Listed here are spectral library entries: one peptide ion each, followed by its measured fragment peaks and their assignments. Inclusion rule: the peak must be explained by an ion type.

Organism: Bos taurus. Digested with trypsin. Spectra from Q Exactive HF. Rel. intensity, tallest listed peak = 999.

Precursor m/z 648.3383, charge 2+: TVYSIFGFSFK
120.081 137 immonium F
129.102 108 y1-H2O
130.086 30 y1-NH3
136.076 291 immonium Y
147.113 65 y1
173.129 999 a2
183.113 14 b2-H2O
201.124 364 b2
223.107 39 internal YS-CO
233.092 22 internal YS-H2O
251.103 52 internal YS
292.129 16 internal GFS
294.181 35 y2
318.180 13 internal IFG
346.176 47 b3-H2O
364.186 38 b3
381.213 88 y3
433.210 28 b4-H2O
439.197 15 internal FGFS
528.280 50 y4
585.302 130 y5
639.325 11 precursor-H2O++
732.371 220 y6
914.471 13 y8-H2O
932.488 168 y8
1077.542 20 y9-H2O
1095.550 262 y9
Probability: 99%

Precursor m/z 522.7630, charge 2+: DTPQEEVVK
74.060 119 immonium T
84.045 41 immonium E-H2O
84.081 132 immonium K-NH3
88.039 28 a1
101.071 82 immonium Q
102.055 21 immonium E
129.102 193 y1-H2O
130.086 146 y1-NH3
147.113 354 y1
189.087 381 a2
217.082 161 b2
246.182 54 y2
355.162 38 internal PQE
405.720 23 y7-H2O++
406.214 136 y7-NH3++
414.726 999 y7++
474.292 34 y4
484.205 63 internal PQEE
513.755 72 precursor-H2O++
583.272 98 internal PQEEV
603.331 126 y5
682.337 47 internal PQEEVV
731.387 108 y6
828.445 224 y7
Probability: 99%

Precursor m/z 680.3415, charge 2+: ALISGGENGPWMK
129.102 959 y1-H2O
147.113 250 y1
157.134 609 a2
173.129 298 internal IS-CO
185.128 947 b2
201.123 344 internal IS
278.154 106 y2
298.214 97 b3
499.296 105 b6
561.282 111 y4
618.306 170 y5
732.348 121 y6
861.395 107 y7
918.417 110 y8
975.429 516 y9
1045.441 160 y10-NH3
1062.466 999 y10
1175.542 187 y11
Probability: 99%